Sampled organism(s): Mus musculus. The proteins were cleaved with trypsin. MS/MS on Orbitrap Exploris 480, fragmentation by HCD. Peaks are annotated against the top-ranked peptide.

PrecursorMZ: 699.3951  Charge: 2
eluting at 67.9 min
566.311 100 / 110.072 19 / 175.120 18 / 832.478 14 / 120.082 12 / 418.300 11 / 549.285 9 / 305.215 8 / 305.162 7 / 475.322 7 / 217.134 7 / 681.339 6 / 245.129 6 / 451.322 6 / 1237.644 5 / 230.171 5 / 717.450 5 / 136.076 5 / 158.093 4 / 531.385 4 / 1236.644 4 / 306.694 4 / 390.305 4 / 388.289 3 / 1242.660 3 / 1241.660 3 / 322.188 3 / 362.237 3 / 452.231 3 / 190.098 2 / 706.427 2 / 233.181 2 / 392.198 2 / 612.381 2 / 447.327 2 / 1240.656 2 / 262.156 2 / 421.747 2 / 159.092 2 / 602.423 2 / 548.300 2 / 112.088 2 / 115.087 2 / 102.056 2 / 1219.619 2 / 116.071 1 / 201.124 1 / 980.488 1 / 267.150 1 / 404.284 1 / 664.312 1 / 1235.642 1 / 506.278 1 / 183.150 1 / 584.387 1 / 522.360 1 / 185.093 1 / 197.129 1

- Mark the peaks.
  y1 +R: 175.120
y2 +F: 322.188
y4 +PF: 566.311
y5 +D: 681.339
y8 +LAD: 980.488
b1 +(tmtpro)-L: 418.300
b2 +L: 531.385
b3 +A: 602.423
b4 +D: 717.450
b5 +D: 832.478
y1-NH3: 158.093
y2-NH3: 305.162
y3-NH3: 452.231
y4-H2O: 548.300
y4-NH3: 549.285
y5-NH3: 664.312
a1: 390.305
int. PF-CO: 217.134
int. PF: 245.129
int. PFF: 392.198
Imm-R-NH3: 112.088
Imm-F: 120.082
whole tag: 305.215

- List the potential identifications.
  (tmtpro)-LLADDPFFR (prob. 99%)

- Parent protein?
  Atypical kinase COQ8B, mitochondrial (Coq8b, Q566J8), residues 301 to 309.

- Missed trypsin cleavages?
  There are none.